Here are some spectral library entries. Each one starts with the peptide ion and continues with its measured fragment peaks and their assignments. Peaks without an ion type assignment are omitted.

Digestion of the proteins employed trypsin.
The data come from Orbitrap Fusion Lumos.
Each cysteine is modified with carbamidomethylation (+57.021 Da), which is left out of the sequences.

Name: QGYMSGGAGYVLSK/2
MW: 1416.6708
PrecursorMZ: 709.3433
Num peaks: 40
101.071 9 a1
104.053 13 M immonium
129.102 12 y1-H2O
130.086 6 y1-NH3
136.075 58 Y immonium
147.112 17 y1
158.092 8 a2
168.076 18 b2-H2O
169.061 8 b2-NH3
186.087 32 b2
216.134 9 y2-H2O
219.079 8 internal MS
234.144 42 y2
320.160 8 internal GYV
321.155 9 a3
331.140 13 b3-H2O
332.123 47 b3-NH3
347.228 42 y3
349.150 80 b3
446.297 24 y4
462.180 6 b4-H2O
463.167 5 b4-NH3
550.198 6 b5-NH3
606.235 5 b6-H2O
609.362 5 y5
664.238 5 b7-NH3
666.380 25 y6
737.423 10 y7
791.314 16 b9-H2O
794.440 19 y8
851.462 65 y9
920.487 9 y10-H2O
938.491 100 y10
954.374 29 b10-H2O
1053.444 29 b11-H2O
1069.532 41 y11
1166.532 7 b12-H2O
1167.518 5 b12-NH3
1232.590 12 y12
1289.625 9 y13
How sure: 0.99

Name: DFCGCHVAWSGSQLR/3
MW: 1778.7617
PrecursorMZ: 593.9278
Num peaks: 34
110.071 10 H immonium
120.081 23 F immonium
133.043 19 C(cam) immonium
159.091 23 W immonium
175.118 12 y1
209.139 5 internal HV-CO
235.107 100 a2
237.134 5 internal HV
263.103 11 b2
288.203 4 y2
298.099 3 internal CH
355.118 17 internal GCH
378.089 5 internal CGC
399.233 3 y3-NH3
416.262 4 y3
423.136 8 b3
454.186 9 internal GCHV
503.292 9 y4
515.145 15 internal CGCH
560.316 42 y5
647.345 79 y6
750.829 8 y13-NH3^2
777.244 10 b6
816.395 4 y7-NH3
833.425 57 y7
876.313 9 b7
886.459 3 y8-H2O
887.441 3 y8-NH3
904.461 92 y8
947.350 10 b8
1003.526 20 y9
1140.593 14 y10
1357.641 12 y12
1517.671 48 y13
How sure: 0.99